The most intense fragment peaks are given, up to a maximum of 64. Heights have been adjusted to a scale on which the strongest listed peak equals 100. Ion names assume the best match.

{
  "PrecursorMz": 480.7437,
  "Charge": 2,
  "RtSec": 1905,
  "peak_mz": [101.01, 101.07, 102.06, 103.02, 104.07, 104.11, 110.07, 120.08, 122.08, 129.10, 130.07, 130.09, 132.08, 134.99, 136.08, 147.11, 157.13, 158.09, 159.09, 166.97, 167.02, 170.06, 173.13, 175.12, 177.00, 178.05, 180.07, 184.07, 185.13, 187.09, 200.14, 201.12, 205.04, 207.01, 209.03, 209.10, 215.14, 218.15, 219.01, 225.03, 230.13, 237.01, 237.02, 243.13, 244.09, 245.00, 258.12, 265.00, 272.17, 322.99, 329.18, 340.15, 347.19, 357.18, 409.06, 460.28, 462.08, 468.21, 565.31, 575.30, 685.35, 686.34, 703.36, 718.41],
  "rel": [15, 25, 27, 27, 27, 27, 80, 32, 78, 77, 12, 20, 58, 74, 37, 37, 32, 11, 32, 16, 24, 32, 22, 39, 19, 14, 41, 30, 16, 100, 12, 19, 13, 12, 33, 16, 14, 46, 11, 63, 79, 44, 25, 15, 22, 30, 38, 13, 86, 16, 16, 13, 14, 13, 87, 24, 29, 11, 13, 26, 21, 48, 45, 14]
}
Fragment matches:
y1 +K 147.11
y2 +A 218.15
y3 +E 347.19
y4 +L 460.28
y5 +D 575.30
y6 +Q 703.36
b2 +AW 258.12
y1-H2O 129.10
y1-NH3 130.09
y2-H2O 200.14
y2-NH3 201.12
y3-H2O 329.18
y6-H2O 685.35
y6-NH3 686.34
a2 230.13
internal QDL 357.18
immonium Q 101.07
immonium E 102.06
immonium W 159.09
Match: AWQDLEAK
P(correct): 99%
PTMs: none
Elemental formula: C43H65N11O14
Matched intensity: 30%
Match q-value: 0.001
Stretches of unproven order: A1-W2

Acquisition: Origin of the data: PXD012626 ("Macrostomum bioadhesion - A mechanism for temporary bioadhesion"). Organism(s): Macrostomum lignano. Sample details: strain: DV1. Cleaved with trypsin. For these measurements the instrument was Q Exactive and fragmentation was done by HCD.